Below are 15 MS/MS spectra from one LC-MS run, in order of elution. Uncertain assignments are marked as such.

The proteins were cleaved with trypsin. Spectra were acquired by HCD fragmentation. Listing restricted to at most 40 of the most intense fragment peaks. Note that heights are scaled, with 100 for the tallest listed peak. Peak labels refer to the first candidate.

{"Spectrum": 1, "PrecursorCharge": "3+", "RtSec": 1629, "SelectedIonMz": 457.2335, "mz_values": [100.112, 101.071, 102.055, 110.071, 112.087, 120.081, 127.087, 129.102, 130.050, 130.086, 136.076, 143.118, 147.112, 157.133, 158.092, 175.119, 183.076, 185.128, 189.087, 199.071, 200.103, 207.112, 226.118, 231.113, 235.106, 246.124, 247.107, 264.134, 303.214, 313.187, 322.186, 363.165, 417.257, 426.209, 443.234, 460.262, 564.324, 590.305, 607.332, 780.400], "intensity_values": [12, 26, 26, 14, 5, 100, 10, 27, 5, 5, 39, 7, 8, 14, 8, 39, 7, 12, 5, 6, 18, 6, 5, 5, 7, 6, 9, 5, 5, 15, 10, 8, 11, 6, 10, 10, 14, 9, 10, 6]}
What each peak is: none
Suggested sequence: unassigned

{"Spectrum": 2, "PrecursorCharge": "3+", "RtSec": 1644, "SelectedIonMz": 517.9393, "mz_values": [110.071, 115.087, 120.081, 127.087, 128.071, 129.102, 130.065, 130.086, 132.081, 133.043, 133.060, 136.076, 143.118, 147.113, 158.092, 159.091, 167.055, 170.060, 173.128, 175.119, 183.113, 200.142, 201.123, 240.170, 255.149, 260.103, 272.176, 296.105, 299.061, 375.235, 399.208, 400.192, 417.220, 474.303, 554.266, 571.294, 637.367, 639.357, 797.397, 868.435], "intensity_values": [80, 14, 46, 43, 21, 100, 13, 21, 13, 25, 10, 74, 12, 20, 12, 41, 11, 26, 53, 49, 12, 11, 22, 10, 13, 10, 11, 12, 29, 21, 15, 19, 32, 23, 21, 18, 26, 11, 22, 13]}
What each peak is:
175.119	y1 +R
375.235	y3 +TV
474.303	y4 +V
637.367	y5 +Y
797.397	y6 +C(cam)
868.435	y7 +A
400.192	b3 +RNE
571.294	b4 +K(carb)
158.092	y1-NH3
554.266	b4-NH3
133.043	Imm-C(cam)
136.076	Imm-Y
Suggested sequence: RNEK(carb)IAC(cam)YVTVR
Est. probability: 0.85
Other contenders: anything else 0.15

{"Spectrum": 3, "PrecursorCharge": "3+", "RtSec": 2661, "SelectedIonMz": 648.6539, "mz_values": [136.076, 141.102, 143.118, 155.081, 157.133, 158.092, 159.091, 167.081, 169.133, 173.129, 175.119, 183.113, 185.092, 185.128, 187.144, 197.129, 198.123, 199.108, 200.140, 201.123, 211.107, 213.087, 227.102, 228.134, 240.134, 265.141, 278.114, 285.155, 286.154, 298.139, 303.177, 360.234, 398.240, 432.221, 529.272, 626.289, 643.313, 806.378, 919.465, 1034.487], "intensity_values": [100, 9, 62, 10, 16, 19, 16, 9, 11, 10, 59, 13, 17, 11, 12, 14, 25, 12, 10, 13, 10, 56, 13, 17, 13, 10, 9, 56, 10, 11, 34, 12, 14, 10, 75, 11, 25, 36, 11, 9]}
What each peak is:
175.119	y1 +R
303.177	y3 +AG
432.221	y4 +E
529.272	y5 +P
265.141	y5++
643.313	y6 +N
806.378	y7 +Y
919.465	y8 +I
1034.487	y9 +D
285.155	b2 +(cam)-LN
398.240	b3 +I
158.092	y1-NH3
286.154	y3-NH3
626.289	y6-NH3
143.118	a1
155.081	int GP
167.081	int PS-H2O
185.092	int PS
199.108	int PE-CO
200.140	int NI-CO
213.087	int PD
227.102	int PE
228.134	int NI
278.114	int YN
298.139	int PEA
136.076	Imm-Y
Suggested sequence: (cam)-LNIGPSSSPDIYNPEAGR
Est. probability: 0.65
Other contenders: anything else 0.35

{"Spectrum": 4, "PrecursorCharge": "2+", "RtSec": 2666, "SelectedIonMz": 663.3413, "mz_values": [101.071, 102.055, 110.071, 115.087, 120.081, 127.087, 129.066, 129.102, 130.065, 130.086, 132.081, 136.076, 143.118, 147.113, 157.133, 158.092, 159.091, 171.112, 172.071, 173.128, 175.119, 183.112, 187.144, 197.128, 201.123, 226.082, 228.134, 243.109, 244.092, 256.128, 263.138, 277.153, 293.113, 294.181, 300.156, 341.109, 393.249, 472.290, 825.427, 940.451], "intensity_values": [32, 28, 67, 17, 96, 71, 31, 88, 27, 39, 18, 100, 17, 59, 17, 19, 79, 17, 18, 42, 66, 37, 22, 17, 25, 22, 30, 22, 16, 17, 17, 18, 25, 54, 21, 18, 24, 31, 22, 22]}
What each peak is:
147.113	y1 +K
294.181	y2 +F
393.249	y3 +V
129.066	b2 +AG
243.109	b3 +N
129.102	y1-H2O
130.086	y1-NH3
277.153	y2-NH3
226.082	b3-NH3
101.071	a2
300.156	int EGL
102.055	Imm-E
120.081	Imm-F
136.076	Imm-Y
Suggested sequence: AGNEGLEYVVFK
Est. probability: 0.75
Other contenders: anything else 0.25

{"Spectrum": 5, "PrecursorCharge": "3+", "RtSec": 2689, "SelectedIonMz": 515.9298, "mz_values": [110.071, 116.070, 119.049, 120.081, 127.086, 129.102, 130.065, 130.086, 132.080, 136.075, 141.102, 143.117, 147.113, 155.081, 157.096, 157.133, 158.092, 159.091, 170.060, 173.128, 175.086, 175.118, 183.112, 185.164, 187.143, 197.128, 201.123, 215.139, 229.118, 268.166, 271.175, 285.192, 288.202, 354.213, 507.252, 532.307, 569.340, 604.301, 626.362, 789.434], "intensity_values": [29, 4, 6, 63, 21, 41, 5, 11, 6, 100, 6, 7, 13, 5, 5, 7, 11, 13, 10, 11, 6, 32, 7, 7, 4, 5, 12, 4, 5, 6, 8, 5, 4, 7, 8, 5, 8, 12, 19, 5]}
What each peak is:
175.118	y1 +R
507.252	y5
604.301	y6 +P
285.192	b2 +IK(carb)
158.092	y1-NH3
268.166	b2-NH3
173.128	int LS-CO
183.112	int LS-H2O
201.123	int LS
120.081	Imm-F
136.075	Imm-Y
Suggested sequence: IK(carb)LSFM(ox)YPSSTGR
Est. probability: 0.20
Other contenders: (carb)-IKLSFM(ox)YPSSTGR 0.20; anything else 0.60
The site of the modification is ambiguous.

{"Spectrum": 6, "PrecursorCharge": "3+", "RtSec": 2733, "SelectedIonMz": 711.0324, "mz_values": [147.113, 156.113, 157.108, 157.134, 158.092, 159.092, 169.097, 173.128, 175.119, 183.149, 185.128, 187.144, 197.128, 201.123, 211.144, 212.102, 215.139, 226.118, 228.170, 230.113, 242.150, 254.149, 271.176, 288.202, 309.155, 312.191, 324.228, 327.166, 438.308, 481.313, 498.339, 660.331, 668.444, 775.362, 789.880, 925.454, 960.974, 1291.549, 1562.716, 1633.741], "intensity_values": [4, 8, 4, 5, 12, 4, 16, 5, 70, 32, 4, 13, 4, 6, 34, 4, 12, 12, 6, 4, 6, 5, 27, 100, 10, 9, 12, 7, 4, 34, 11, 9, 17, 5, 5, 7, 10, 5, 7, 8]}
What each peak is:
175.119	y1 +R
288.202	y2 +L
660.331	y5 +NE(me)D
775.362	y6 +D
789.880	y13++
925.454	y16++ +GTI
960.974	y17++ +A
211.144	b2 +LP
157.108	y1-H2O
158.092	y1-NH3
271.176	y2-NH3
183.149	a2
157.134	int IA-CO
169.097	int PA
185.128	int IA
187.144	int TI-CO
197.128	int TI-H2O
212.102	int AGT-H2O
215.139	int TI
226.118	int PAG
230.113	int AGT
327.166	int PAGT
Suggested sequence: LPAGTIAYLANRDDNE(me)DLR
Est. probability: 0.30
Other contenders: LPAGTIAYLANRDDNED(me)LR 0.10; anything else 0.60
The site of the modification is ambiguous.

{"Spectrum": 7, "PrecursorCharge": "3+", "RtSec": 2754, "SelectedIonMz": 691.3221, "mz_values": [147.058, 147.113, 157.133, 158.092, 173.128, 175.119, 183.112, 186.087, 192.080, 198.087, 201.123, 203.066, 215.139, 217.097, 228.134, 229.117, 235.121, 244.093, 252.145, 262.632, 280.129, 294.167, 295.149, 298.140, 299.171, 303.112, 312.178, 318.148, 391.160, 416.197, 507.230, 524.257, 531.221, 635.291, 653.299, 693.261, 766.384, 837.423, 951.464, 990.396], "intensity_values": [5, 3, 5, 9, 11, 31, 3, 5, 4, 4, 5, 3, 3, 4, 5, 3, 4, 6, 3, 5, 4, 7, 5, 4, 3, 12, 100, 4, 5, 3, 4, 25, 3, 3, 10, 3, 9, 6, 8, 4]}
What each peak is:
175.119	y1 +R
312.178	y2 +H
524.257	y4 +PD
262.632	y4++
653.299	y5 +E
766.384	y6 +L
837.423	y7 +A
951.464	y8 +N
391.160	b3 +FN(deam)Q
158.092	y1-NH3
294.167	y2-H2O
295.149	y2-NH3
507.230	y4-NH3
635.291	y5-H2O
318.148	y5-H2O++
990.396	b8-H2O
186.087	int NA
201.123	int LD-CO
215.139	int TI
228.134	int IN
229.117	int LD
244.093	int N(deam)Q
299.171	int INA
Suggested sequence: FN(deam)QC(cam)QLDTINALEPDHR
Est. probability: 0.70
Other contenders: FNQ(deam)C(cam)QLDTINALEPDHR 0.25
The site of the modification is ambiguous.

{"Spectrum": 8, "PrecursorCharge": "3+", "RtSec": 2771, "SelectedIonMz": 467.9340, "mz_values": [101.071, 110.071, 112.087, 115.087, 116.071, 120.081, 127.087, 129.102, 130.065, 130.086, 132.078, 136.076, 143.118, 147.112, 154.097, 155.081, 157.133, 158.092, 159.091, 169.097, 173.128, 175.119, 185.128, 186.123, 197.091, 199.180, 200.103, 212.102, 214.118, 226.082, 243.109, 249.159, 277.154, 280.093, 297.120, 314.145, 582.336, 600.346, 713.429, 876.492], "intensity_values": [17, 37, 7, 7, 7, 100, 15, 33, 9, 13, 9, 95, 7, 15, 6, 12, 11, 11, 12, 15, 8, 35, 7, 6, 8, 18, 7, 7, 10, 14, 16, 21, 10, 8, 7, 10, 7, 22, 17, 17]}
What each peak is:
175.119	y1 +R
600.346	y6
713.429	y7 +L
876.492	y8 +Y
214.118	b2 +VN
158.092	y1-NH3
582.336	y6-H2O
197.091	b2-NH3
186.123	a2
212.102	int T(-h2o)GA
314.145	int NQA
101.071	Imm-Q
112.087	Imm-R-NH3
136.076	Imm-Y
Suggested sequence: VNQAIYLLTT(-h2o)GAR
Est. probability: 0.20
Other contenders: VNQAIYLLT(-h2o)TGAR 0.20; anything else 0.60
The site of the modification is ambiguous.

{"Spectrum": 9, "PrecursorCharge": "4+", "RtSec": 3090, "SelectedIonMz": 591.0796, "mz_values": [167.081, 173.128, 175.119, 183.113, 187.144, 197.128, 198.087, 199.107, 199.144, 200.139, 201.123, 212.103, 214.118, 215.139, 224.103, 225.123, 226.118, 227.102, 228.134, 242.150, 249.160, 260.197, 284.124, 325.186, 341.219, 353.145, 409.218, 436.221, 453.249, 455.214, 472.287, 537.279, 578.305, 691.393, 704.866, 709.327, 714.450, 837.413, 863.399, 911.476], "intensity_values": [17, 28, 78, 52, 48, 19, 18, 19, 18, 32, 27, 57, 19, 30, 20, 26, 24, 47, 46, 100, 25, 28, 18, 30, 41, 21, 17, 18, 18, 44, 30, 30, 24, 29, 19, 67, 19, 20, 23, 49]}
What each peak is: none
Suggested sequence: no confident match

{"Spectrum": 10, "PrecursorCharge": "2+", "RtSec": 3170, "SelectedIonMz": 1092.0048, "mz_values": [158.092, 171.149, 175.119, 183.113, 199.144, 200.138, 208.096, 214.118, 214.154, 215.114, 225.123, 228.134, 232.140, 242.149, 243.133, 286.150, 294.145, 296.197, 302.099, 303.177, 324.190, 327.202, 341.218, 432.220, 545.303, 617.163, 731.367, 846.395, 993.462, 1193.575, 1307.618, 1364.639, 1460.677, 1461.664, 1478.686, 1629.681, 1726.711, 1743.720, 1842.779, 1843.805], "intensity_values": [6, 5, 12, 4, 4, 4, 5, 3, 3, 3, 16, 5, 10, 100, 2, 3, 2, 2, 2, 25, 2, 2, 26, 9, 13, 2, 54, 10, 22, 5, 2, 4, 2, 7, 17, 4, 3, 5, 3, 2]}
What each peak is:
175.119	y1 +R
232.140	y2 +G
303.177	y3 +A
432.220	y4 +E
545.303	y5 +L
731.367	y7 +GE
846.395	y8 +D
993.462	y9 +F
1193.575	y11 +TV
1307.618	y12 +N
1364.639	y13 +G
1478.686	y14 +N
1629.681	y15 +C(triox)
1743.720	y16 +N
1842.779	y17 +V
242.149	b2 +LQ
341.218	b3 +V
158.092	y1-NH3
215.114	y2-NH3
286.150	y3-NH3
1460.677	y14-H2O
1461.664	y14-NH3
225.123	b2-NH3
324.190	b3-NH3
214.154	a2
171.149	int VV-CO
199.144	int VV
200.138	int QV-CO
214.118	int VN
228.134	int QV
243.133	int EL
302.099	int DGE
327.202	int QVV
Suggested sequence: LQVVNC(triox)NGNTVFDGELEAGR
Est. probability: 0.90
Other contenders: nothing close

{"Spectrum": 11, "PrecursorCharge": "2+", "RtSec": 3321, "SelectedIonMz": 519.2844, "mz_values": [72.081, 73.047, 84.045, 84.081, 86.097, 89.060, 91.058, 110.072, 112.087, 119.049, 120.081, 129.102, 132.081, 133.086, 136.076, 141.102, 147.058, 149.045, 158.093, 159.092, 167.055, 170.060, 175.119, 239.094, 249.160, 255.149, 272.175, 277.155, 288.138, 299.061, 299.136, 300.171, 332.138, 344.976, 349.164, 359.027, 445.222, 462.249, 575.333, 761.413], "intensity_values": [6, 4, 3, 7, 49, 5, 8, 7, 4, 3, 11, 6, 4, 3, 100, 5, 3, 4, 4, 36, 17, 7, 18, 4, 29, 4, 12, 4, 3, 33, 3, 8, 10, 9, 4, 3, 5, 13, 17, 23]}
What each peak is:
175.119	y1 +R
349.164	y2 +C(pam)
462.249	y3 +L
575.333	y4 +I
761.413	y5 +W
277.155	b2 +YL
158.093	y1-NH3
332.138	y2-NH3
445.222	b3-H2O
249.160	a2
272.175	int LW-CO
288.138	int LC(pam)
300.171	int LW
86.097	Imm-L/I
112.087	Imm-R-NH3
136.076	Imm-Y
159.092	Imm-W
Suggested sequence: YLWILC(pam)R
Est. probability: 0.90
Other contenders: nothing close

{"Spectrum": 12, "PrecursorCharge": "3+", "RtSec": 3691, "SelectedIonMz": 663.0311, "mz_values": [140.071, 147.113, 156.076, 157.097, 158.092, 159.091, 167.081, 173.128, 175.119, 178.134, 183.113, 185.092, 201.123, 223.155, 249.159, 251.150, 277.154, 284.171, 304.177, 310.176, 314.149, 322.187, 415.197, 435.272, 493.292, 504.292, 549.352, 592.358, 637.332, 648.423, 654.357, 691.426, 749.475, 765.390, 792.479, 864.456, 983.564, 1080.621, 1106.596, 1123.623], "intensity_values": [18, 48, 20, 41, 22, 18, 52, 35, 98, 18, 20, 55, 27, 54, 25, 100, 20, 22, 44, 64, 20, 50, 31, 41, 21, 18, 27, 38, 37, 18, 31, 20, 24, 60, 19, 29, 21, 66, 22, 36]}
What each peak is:
175.119	y1 +R
493.292	y3 +FK(carb)
592.358	y4 +V
691.426	y5 +V
792.479	y6 +T
1123.623	y9 +PSF
251.150	b2 +HL
322.187	b3 +A
435.272	b4 +L
637.332	b6 +SD
765.390	b7 +Q
864.456	b8 +V
158.092	y1-NH3
1106.596	y9-NH3
304.177	b3-H2O
504.292	b5-H2O
223.155	a2
157.097	int PS-CO
167.081	int PS-H2O
173.128	int LS-CO
183.113	int LS-H2O
185.092	int PS
201.123	int LS
Suggested sequence: HLALSDQVPSFTVVFK(carb)R
Est. probability: 0.85
Other contenders: anything else 0.15

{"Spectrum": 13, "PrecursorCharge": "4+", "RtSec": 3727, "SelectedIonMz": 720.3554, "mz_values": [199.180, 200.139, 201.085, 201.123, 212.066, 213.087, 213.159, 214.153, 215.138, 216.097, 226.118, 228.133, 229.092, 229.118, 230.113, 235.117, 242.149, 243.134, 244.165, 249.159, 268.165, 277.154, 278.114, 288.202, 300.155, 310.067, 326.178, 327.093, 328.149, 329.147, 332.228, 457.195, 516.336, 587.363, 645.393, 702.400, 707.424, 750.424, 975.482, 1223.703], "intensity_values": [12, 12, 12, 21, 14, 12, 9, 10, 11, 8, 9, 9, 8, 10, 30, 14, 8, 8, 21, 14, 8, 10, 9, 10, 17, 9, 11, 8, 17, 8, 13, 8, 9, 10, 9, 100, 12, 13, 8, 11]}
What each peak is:
332.228	y2 +K(cam)K
645.393	y5 +EAI
229.092	b2 +NN
212.066	b2-NH3
327.093	b3-NH3
Suggested sequence: NNDLEMTHFIEGEYLAEQVEAIK(cam)K
Est. probability: 0.35
Other contenders: anything else 0.65

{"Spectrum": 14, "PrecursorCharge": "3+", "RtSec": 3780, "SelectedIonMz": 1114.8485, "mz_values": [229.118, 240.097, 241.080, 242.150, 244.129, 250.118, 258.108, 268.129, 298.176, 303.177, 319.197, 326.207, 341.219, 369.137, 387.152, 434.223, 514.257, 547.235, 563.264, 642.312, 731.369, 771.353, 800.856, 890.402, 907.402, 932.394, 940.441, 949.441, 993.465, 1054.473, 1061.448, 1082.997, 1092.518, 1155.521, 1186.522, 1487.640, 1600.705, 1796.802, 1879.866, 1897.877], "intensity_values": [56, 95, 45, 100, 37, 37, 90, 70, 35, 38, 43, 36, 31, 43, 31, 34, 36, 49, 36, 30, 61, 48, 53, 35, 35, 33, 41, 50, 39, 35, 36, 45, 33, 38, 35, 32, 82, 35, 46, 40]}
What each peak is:
244.129	y3 +AGP
1186.522	b11
1600.705	b14 +HYN
800.856	b14++
1796.802	b16 +PV
1897.877	b17 +T
949.441	b17++
890.402	b16-NH3++
1879.866	b17-H2O
940.441	b17-H2O++
1082.997	b20-H2O++
298.176	int PVT
387.152	int EQE
642.312	int PSTVEQ
Suggested sequence: LSGDDVGELHYHYNPVTPSTVEQEMVEAAGP as its M+1 isotope
Est. probability: 0.60
Other contenders: anything else 0.40

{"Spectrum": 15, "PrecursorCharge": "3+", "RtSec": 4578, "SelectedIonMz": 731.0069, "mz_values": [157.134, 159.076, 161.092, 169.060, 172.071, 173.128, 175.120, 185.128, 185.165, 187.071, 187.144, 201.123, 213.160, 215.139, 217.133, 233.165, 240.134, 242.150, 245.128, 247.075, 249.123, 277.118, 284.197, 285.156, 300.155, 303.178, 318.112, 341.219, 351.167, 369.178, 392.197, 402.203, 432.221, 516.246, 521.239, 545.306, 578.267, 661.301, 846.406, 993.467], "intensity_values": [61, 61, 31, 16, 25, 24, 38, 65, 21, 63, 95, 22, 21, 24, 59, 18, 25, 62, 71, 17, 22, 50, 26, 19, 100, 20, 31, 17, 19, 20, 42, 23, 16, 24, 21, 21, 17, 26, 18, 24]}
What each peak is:
161.092	y2 +AA
185.128	b2 +IA
300.155	b3 +D
578.267	b5 +MF
157.134	a2
Suggested sequence: IADMFPFFEGTVFENGIDAA
Est. probability: 0.55
Other contenders: anything else 0.45